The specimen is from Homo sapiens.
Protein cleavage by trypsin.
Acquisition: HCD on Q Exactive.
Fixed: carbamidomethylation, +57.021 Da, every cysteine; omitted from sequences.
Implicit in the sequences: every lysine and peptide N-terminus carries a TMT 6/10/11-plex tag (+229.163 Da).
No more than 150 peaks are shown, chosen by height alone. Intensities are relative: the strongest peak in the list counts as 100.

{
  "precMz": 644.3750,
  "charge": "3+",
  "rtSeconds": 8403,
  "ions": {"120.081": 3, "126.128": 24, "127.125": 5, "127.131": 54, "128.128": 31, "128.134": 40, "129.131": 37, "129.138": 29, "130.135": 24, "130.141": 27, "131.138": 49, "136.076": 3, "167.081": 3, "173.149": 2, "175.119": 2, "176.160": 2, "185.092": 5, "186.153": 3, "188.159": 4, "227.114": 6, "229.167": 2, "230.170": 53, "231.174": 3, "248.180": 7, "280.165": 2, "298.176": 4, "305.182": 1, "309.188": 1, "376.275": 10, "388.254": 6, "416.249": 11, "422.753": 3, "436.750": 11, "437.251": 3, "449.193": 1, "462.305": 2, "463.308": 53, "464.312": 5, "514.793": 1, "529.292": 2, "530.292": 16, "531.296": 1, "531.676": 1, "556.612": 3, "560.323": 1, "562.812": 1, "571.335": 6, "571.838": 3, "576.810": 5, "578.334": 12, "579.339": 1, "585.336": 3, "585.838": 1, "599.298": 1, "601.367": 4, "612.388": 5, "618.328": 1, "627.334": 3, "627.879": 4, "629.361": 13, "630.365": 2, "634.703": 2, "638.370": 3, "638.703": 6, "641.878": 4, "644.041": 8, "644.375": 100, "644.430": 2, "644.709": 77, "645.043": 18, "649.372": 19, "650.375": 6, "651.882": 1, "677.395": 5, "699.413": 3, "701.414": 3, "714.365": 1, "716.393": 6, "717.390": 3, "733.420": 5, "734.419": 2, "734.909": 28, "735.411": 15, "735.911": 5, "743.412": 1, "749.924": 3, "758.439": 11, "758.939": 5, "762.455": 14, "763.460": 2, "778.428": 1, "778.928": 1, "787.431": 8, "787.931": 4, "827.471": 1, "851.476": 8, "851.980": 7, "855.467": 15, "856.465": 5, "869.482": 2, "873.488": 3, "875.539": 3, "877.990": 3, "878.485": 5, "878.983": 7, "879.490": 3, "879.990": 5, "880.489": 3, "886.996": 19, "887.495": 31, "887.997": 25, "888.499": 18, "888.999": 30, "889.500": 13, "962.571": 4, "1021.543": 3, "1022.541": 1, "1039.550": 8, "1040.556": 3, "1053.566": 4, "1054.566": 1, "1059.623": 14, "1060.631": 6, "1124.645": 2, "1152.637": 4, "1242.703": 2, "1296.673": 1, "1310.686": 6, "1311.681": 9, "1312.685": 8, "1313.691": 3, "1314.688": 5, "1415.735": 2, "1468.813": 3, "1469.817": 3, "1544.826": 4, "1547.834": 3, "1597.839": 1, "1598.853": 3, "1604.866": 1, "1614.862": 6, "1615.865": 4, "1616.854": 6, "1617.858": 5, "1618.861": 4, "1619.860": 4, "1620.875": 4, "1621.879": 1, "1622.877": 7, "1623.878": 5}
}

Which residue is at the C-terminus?
Lysine [K].

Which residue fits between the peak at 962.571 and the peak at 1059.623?
Between the peaks lies a gap of 97.052, matching proline (P), for which the residue mass is 97.053.

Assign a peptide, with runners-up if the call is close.
- WNVSRPSLLADSK: secure, 99%

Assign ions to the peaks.
644.38 prec^3 | 644.71 prec^3 isotope | 127.13 reporter | 230.17 intact tag | 463.31 y2 | 131.14 reporter | 128.13 reporter | 129.13 reporter | 128.13 reporter | 129.14 reporter | 734.91 b11^2 | 130.14 reporter | 126.13 reporter | 130.14 reporter | 649.37 y4 | 645.04 prec^3 2nd isotope | 530.29 b2 | 735.41 b11^2 isotope | 855.47 b5-17 | 1059.62 y8 | 762.46 y5 | 629.36 b3 | 578.33 y3 | 758.44 y12^2 | 436.75 b5^2 | 416.25 b1 | 376.28 y1 | 1039.55 b7-17 | 1060.63 y8 isotope | 388.25 a1 | 638.70 prec-17^3 | 716.39 b4 | 650.38 y4 isotope | 758.94 y12^2 isotope | 185.09 int PS | 464.31 y2 isotope | 677.40 b10^2 | 856.47 b5-17 isotope | 127.13 reporter | 735.91 b11^2 2nd isotope | 641.88 b9^2 | 601.37 a3 | 1152.64 b8-17 | 962.57 y7 | 298.18 int PSL | 875.54 y6 | 167.08 int PS-18 | 437.25 b5^2 isotope | 231.17 intact tag isotope | 1468.81 b11 | 638.37 prec-18^3 | 585.34 b8^2 | 1040.56 b7-17 isotope | 749.92 y12-17^2 | 717.39 b4 isotope | 701.41 y11^2 | 1469.82 b11 isotope | 630.37 b3 isotope | 280.17 int PSL-18 | 763.46 y5 isotope | 531.30 b2 isotope | 778.43 b12^2 | 651.88 y10^2 | 585.84 b8^2 isotope | 560.32 y3-18 | 579.34 y3 isotope | 778.93 b12^2 isotope

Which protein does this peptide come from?
Pre-mRNA-processing-splicing factor 8 (PRPF8, Q6P2Q9), residues 1637 to 1649.

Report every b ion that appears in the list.
b1, b2, b3, b4, b5, b8, b9, b10, b11 and b12.